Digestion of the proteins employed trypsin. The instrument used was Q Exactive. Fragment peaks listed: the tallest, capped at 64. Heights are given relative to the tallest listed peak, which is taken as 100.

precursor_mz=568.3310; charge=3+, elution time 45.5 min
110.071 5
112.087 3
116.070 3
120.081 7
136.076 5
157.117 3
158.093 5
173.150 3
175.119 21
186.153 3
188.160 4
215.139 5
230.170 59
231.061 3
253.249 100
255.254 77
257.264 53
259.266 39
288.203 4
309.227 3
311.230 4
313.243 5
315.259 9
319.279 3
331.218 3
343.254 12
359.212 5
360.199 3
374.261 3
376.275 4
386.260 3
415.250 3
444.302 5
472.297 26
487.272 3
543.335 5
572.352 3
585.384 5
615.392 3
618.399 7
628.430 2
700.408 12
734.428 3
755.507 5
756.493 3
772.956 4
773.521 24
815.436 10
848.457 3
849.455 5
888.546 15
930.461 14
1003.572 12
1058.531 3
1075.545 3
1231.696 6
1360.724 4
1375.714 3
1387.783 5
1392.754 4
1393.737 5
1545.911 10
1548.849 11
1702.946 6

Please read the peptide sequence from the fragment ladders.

Precursor m/z 568.3310, charge 3+, neutral mass 1701.971 Da.

y series, read from the C-terminus, starting from water plus a proton (19.018):
y1 175.119: +156.101 = R
y2 288.203: +113.084 = L/I
y4 773.521: +485.318 = tentatively K(+229.16) + Q, order unknown
y5 888.546: +115.025 = D
y6 1003.572: +115.026 = D
y8 1231.696: +228.124 = tentatively D + L/I, or E + V, order unknown
y9 1360.724: +129.028 = E
MH+ minus the last y ion: 342.25 = L/I with the terminal +229.16

From a start of one proton (1.007), the b ions read from the N-terminal end:
b1 343.254: +342.247 = L/I with the terminal +229.16
b2 472.297: +129.043 = E
b3 585.384: +113.087 = L/I
b4 700.408: +115.024 = D
b5 815.436: +115.028 = D
b6 930.461: +115.025 = D

The steps fix (+229.16)-LELDDD<gap 485.318>LR, where a mass stands for residues that they leave open. Mass does not tell L from I, so L stands for either.

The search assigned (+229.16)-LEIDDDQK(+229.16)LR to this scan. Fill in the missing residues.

QK(+229.16) accounts for the 485.318 gap (calc. 485.316).
Whole peptide: calculated 1701.967 Da, measured 1701.971.

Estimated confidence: 0.99
Matched peaks: 230.170: tag ion, 472.297: b2, 773.521: y4, 175.119: y1, 888.546: y5, 930.461: b6, 1003.572: y6, 700.408: b4, 343.254: b1, 815.436: b5, 315.259: a1, 1231.696: y8, 585.384: b3, 158.093: y1-NH3, 444.302: a2, 755.507: y4-H2O, 1360.724: y9, 288.203: y2, 756.493: y4-NH3, 112.087: imm. R-NH3, 628.430: y3-NH3